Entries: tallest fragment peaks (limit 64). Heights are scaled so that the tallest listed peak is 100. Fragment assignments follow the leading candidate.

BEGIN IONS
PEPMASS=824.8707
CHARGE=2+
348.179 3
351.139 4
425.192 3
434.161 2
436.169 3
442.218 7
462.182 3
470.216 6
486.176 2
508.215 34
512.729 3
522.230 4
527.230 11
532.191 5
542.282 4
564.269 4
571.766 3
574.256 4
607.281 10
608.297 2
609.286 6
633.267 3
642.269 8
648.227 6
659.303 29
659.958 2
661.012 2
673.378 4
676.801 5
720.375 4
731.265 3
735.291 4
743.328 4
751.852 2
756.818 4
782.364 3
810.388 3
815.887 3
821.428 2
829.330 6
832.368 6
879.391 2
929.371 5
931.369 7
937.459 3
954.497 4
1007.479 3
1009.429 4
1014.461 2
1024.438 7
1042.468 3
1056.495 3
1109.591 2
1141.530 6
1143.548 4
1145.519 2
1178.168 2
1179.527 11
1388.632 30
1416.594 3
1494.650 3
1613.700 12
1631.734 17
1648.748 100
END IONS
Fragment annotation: 508.215 (y(4)+), 607.281 (y(5)+), 720.375 (y(6)+), 821.428 (y(7)+), 1007.479 (y(9)+), 1179.527 (y(11)+), 470.216 (b(4)+), 527.230 (b(5)+), 642.269 (b(6)+), 929.371 (b(9)+), 1042.468 (b(10)+), 1141.530 (b(11)+), 1024.438 (b(10)-H2O+), 512.729 (b(10)-H2O++), 442.218 (a(4)+), 1014.461 (a(10)+), 1648.748 (prec+)
Possible sequences: {"FNAHGDAN[Deamidated]TIVC[Carbamidomethyl]NSK": "probable"}
Modified residues: deamidation on N8 and carbamidomethylation on C12
Formula: C68H105N21O25S
Theoretical neutral mass: 1647.7311 Da
Mass error: -2.6 ppm
Backbone bonds with an ion: 7 of 14
From protein: Galectin-1 (LGALS1, P09382)
Taxon: Homo sapiens
Residues the ladder does not order: F1-H4, A7-N8, C12-K15

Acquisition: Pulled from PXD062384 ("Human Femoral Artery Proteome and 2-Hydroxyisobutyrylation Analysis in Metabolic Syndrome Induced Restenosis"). This sample is of Homo sapiens origin. Digest: trypsin. Data were collected on timsTOF Pro. Fragment peaks have been charge-reduced to 1+ wherever their charge could be determined.